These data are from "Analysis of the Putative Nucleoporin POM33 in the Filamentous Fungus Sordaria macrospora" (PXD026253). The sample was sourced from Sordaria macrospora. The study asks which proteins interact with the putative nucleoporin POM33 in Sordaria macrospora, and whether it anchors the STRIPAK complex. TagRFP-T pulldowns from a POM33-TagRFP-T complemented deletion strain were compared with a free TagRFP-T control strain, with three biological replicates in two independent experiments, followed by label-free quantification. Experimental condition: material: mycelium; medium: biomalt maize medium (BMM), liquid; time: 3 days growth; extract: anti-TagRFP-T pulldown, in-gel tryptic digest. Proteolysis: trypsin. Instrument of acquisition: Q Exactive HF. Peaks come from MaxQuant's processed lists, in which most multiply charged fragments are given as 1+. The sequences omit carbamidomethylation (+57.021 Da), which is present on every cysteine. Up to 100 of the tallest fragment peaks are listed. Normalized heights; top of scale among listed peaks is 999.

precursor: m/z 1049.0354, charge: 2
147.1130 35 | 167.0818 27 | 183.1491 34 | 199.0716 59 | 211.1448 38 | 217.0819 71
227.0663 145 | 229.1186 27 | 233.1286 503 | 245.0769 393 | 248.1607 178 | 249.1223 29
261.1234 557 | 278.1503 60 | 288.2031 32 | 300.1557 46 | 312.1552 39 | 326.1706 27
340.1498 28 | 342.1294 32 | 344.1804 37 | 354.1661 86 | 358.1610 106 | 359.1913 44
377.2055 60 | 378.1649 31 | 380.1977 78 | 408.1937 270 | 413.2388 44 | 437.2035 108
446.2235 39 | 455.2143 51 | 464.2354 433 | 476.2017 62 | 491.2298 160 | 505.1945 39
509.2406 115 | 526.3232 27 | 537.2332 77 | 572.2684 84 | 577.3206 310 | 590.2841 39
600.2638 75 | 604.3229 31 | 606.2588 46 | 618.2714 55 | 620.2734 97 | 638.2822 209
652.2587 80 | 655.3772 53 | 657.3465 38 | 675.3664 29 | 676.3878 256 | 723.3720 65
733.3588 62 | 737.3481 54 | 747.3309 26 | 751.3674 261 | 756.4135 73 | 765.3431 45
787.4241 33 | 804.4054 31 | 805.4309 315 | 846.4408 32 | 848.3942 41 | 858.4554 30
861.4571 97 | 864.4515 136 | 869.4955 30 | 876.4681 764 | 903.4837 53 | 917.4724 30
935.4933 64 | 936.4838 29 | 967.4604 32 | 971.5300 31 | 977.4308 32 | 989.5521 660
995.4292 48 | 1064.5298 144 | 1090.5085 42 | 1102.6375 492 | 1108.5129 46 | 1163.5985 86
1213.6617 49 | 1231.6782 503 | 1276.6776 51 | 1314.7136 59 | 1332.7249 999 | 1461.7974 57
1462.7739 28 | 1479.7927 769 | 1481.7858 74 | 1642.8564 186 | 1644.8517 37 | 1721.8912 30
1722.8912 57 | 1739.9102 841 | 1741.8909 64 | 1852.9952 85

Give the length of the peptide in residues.
The peptide is 18 residues long.

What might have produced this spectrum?
EDLPYFTELLAEVISETK, 99%

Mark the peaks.
ion	m/z
y1	147.11
y2	248.16
y3	377.21
y4	464.24
y5	577.32
y6	676.39
y7	805.43
y8	876.47
y9	989.55
y10	1102.64
y11	1231.68
y12	1332.72
y13	1479.79
y14	1642.86
y15	1739.91
y16	1853.00
b2	245.08
b3	358.16
b4	455.21
b5	618.27
b6	765.34
b8	995.43
b9	1108.51
y3-H2O	359.19
y4-H2O	446.22
y7-H2O	787.42
y8-H2O	858.46
y11-H2O	1213.66
y12-H2O	1314.71
y13-NH3	1462.77
y15-H2O	1721.89
y15-NH3	1722.89
y15-H2O(2+)	861.46
b2-H2O	227.07
b3-H2O	340.15
b4-H2O	437.20
b5-H2O	600.26
b6-H2O	747.33
b8-H2O	977.43
b9-H2O	1090.51
a2	217.08
a5	590.28
a6	737.35
int LP-CO	183.15
int LP	211.14
int DL	229.12
int PY-CO	233.13
int FT	249.12
int PY	261.12
int AEV	300.16
int DLP	326.17
int TEL	344.18
int FTE	378.16
int PYF	408.19
int LAEV	413.24
int PYFT	509.24
int PYFTE	638.28
int PYFTEL	751.37

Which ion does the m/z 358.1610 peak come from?
mz=358.1610; ion=b3; description=the first 3 residues (EDL), charge 1+

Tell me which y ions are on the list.
y1, y2, y3, y4, y5, y6, y7, y8, y9, y10, y11, y12, y13, y14, y15 and y16.